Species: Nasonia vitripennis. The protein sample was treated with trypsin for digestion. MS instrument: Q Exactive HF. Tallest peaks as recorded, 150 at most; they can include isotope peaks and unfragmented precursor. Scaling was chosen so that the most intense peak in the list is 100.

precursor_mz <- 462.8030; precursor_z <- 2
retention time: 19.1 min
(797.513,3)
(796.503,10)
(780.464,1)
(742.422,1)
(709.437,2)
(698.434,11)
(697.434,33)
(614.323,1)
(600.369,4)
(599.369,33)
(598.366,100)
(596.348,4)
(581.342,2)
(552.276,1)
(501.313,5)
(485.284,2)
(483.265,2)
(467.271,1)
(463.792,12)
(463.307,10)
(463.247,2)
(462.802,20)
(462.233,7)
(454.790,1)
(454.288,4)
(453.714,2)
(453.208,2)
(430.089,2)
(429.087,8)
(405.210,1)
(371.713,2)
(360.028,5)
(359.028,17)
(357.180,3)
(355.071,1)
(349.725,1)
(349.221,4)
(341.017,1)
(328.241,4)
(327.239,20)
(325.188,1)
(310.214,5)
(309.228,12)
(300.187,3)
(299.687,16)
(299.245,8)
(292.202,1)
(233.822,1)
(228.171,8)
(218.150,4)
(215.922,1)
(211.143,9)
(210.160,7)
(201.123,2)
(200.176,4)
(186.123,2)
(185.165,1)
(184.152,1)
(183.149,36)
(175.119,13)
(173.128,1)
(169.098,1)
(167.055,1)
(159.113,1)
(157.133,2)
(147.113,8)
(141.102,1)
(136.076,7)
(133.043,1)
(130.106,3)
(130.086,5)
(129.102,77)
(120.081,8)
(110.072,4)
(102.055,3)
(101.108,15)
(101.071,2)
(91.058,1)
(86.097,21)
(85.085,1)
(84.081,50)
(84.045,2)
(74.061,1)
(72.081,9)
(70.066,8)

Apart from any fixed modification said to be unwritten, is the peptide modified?
No, none to report.

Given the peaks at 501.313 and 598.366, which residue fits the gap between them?
The gap comes to 97.053. The residue that fits is proline (P), residue mass 97.053.

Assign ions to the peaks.
  175.119 y1
  501.313 y5
  598.366 y6
  299.687 y6++
  697.434 y7
  349.221 y7++
  796.503 y8
  228.171 b2
  327.239 b3
  581.342 y6-NH3
  210.160 b2-H2O
  211.143 b2-NH3
  309.228 b3-H2O
  310.214 b3-NH3
  101.108 a1
  200.176 a2
  299.245 a3
  454.288 parent-NH3++
  462.802 parent++
  325.188 internal VPGA
  70.066 P immonium
  72.081 V immonium
  84.081 K-NH3 immonium
  85.085 K-NH3 immonium M+1
  300.187 y6++ M+1
  328.241 b3 M+1
  349.725 y7++ M+1
  454.790 parent-NH3++ M+1
  463.307 parent++ M+1
  599.369 y6 M+1
  600.369 y6 M+2
  698.434 y7 M+1
  797.513 y8 M+1

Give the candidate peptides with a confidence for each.
KVVPGAVVR (99%)

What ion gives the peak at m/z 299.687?
You are looking at y6++ at m/z 299.687, which corresponds to the last 6 residues (PGAVVR), charge 2+.

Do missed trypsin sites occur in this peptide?
Total missed: 1 (after K1).

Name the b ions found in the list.
b2 and b3.